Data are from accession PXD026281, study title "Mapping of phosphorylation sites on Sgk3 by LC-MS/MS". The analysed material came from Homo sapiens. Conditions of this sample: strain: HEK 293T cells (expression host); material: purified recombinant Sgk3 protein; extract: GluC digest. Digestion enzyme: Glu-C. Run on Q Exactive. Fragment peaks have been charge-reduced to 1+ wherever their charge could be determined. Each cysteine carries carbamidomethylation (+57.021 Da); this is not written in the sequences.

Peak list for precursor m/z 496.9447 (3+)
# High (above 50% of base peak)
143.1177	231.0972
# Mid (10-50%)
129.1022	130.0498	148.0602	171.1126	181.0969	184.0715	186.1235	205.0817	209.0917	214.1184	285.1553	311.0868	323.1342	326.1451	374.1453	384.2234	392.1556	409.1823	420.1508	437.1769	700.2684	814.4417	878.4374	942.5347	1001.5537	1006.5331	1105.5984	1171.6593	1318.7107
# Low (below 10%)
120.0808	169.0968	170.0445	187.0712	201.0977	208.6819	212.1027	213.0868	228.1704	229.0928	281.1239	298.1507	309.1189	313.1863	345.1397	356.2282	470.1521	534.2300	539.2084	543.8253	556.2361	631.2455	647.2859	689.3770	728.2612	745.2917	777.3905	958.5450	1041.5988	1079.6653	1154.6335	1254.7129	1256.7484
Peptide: GLNVVKTGRVM(+15.99)LGE
Match probability: 99%
Modified residues: oxidation on M11; Mass error: -0.5 ppm; Explained intensity: 38%; Bonds covered: 9 of 13; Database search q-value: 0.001; Observed mass: 1487.812 Da; Order taken from the database: G1-L2, G8-M11
Fragment annotation:
| m/z | ion |
|---|---|
| 148.0602 | y1 |
| 205.0817 | y2 |
| 777.3905 | y7 |
| 878.4374 | y8 |
| 1006.5331 | y9 |
| 1105.5984 | y10 |
| 1318.7107 | y12 |
| 171.1126 | b2 |
| 285.1553 | b3 |
| 384.2234 | b4 |
| 1171.6593 | b11 |
| 130.0498 | y1-H2O |
| 187.0712 | y2-H2O |
| 814.4417 | y8-CH4SO |
| 942.5347 | y9-CH4SO |
| 1041.5988 | y10-CH4SO |
| 1254.7129 | y12-CH4SO |
| 1154.6335 | b11-NH3 |
| 143.1177 | a2 |
| 356.2282 | a4 |
| 313.1863 | internal NVV |